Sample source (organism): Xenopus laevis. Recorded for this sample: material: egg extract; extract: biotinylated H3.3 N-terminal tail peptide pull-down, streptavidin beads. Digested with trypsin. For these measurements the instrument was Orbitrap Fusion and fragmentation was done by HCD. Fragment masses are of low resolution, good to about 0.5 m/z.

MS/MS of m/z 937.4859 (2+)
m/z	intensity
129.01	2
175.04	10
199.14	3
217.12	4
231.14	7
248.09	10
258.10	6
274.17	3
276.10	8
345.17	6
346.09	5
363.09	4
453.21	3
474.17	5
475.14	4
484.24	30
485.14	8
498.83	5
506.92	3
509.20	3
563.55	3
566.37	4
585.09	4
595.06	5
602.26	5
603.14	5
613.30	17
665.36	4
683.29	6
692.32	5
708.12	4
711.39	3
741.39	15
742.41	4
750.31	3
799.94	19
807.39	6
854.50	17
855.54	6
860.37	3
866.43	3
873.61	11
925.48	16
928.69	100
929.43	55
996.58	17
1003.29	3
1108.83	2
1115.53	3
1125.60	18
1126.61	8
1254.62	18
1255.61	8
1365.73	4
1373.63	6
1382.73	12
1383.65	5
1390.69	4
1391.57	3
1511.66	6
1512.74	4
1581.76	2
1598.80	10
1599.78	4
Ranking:
1. QFSEQEEAALKEPIVR | 99%
Mods: none | Elemental formula: C82H132N22O28 | Calculated mass: 1872.9581 Da | Share of listed intensity explained: 86% | Cleavages seen: 14 of 15 | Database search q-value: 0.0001 | Observed mass: 1872.957 Da | Stretches of unproven order: P13-I14
What each peak is:
y(1) +R 175.04
y(2) +V 274.17
y(4) +PI 484.24
y(5) +E 613.30
y(6) +K 741.39
y(7) +L 854.50
y(8) +A 925.48
y(9) +A 996.58
y(9)(2+) 498.83
y(10) +E 1125.60
y(11) +E 1254.62
y(12) +Q 1382.73
y(13) +E 1511.66
y(14) +S 1598.80
y(14)(2+) 799.94
y(15)(2+) +F 873.61
b(2) +QF 276.10
b(3) +S 363.09
b(12) 1390.69
y(12)-17 1365.73
y(14)-17 1581.76
b(2)-18 258.10
b(3)-18 345.17
b(4)-18 474.17
b(5)-18 602.26
b(5)-17 603.14
b(7)-18 860.37
b(9)-17 1003.29
b(10)-18 1115.53
b(12)-17 1373.63
a(2) 248.09
precursor-18(2+) 928.69
precursor-17(2+) 929.43
y(4)+i 485.14
y(6)+i 742.41
y(7)+i 855.54
y(10)+i 1126.61
y(11)+i 1255.61
y(12)+i 1383.65
b(12)+i 1391.57
y(13)+i 1512.74
y(14)+i 1599.78